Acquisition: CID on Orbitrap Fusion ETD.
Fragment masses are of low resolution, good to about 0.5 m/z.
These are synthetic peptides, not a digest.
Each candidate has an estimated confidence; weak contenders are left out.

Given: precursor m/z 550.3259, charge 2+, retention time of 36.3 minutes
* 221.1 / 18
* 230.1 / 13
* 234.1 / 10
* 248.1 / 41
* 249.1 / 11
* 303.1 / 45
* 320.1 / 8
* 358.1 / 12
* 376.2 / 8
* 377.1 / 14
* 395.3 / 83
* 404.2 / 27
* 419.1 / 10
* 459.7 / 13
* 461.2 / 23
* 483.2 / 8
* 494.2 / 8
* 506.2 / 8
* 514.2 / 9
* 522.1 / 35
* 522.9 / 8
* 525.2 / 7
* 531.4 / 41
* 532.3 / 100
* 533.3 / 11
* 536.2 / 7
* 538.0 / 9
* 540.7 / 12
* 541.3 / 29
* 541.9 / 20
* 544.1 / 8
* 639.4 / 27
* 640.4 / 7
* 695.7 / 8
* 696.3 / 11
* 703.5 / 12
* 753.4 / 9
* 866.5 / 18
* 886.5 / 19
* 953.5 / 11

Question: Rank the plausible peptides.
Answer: NVAKLLNISQ (98%)

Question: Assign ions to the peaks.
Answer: 234.1 -> y2, 320.1 -> b6^2+, 395.3 -> b4-H2O, 461.2 -> y4, 541.3 -> parent-H2O^2+, 639.4 -> b6, 640.4 -> b6 13C, 753.4 -> b7, 866.5 -> b8, 886.5 -> y8, 953.5 -> b9

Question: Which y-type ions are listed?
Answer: y2, y4 and y8.

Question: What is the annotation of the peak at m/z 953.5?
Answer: Ion b9 is the peak at m/z 953.5: the first 9 residues (NVAKLLNIS), charge 1+.

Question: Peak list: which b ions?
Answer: b6, b7, b8 and b9.